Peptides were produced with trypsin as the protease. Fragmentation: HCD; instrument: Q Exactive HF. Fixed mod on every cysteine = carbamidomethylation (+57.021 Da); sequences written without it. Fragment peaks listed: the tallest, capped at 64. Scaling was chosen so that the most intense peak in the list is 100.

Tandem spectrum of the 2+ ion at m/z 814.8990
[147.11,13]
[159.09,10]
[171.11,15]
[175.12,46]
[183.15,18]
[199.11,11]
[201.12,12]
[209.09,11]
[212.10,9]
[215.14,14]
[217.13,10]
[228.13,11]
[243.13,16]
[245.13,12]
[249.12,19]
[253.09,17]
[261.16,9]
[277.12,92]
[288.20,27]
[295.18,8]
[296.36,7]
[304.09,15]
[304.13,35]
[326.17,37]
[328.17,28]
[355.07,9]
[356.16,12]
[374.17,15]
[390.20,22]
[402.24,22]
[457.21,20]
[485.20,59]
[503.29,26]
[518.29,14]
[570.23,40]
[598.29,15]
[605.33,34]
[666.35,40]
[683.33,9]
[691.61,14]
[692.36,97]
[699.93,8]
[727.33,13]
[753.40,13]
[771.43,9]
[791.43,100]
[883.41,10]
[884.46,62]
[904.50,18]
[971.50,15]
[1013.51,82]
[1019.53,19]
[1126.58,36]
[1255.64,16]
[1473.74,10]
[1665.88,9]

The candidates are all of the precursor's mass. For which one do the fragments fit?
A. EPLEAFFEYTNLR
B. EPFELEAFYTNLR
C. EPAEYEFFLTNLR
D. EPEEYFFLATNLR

B fits best. Matched b and y fragment ions: 5 for A, 10 for B, 4 for C and 4 for D.

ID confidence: 0.99
Explained peaks: 175.12 -> y1; 199.11 -> a2; 209.09 -> b2-H2O; 288.20 -> y2; 356.16 -> b3-H2O; 374.17 -> b3; 390.20 -> int(FEL); 402.24 -> y3; 485.20 -> b4-H2O; 503.29 -> y4; 598.29 -> b5-H2O; 666.35 -> y5; 727.33 -> b6-H2O; 884.46 -> y7; 1013.51 -> y8; 1126.58 -> y9; 1255.64 -> y10